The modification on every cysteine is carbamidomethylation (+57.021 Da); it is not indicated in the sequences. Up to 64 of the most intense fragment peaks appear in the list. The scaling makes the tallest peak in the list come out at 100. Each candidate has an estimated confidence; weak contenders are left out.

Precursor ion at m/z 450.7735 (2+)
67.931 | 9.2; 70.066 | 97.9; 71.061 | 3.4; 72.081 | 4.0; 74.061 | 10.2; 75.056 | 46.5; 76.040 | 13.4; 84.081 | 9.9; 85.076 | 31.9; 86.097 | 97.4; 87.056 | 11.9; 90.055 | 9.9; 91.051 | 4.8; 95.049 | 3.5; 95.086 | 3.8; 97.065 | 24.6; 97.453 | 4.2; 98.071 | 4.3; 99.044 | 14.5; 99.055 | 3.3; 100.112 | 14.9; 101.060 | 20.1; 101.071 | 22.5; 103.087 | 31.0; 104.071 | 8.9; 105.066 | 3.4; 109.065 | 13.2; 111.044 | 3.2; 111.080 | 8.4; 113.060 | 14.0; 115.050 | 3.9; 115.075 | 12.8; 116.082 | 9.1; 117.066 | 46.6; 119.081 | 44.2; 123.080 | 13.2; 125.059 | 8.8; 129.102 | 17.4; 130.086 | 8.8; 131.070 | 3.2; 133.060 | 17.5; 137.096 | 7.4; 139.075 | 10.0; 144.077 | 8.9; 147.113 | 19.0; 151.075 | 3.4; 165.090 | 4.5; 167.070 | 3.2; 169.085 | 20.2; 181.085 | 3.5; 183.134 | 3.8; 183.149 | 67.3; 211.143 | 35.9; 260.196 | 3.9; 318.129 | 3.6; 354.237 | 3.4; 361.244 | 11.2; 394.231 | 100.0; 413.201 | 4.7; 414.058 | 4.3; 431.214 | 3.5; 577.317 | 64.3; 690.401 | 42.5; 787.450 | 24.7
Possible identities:
  LPISETLK, probability 99%
Elemental formula: C41H73N9O13 | Theoretical neutral mass: 899.5328 Da | Explained intensity: 52% | Backbone bonds with an ion: 6 of 7 | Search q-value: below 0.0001 | Source protein: RCC1-like domain-containing protein (CHLRE_12g498450v5, A8JGJ7) | Protein positions: 134-141 | Organism: Chlamydomonas reinhardtii | Measured neutral mass: 899.532 Da | Stretches of unproven order: S4-E5
Peak labels:
imm(P)	70.066
imm(T)	74.061
imm(K-NH3)	84.081
imm(L/I)	86.097
y1-H2O	129.102
y1-NH3	130.086
y1	147.113
a2	183.149
b2	211.143
y2	260.196
internal SET	318.129
y3	361.244
y7++	394.231
internal ISET	431.214
y5	577.317
y6	690.401
y7	787.450

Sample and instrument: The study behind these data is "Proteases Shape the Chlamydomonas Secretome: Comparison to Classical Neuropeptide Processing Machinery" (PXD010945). Organism: Chlamydomonas reinhardtii. The proteins were cleaved with trypsin. The peptides were measured on Orbitrap Fusion.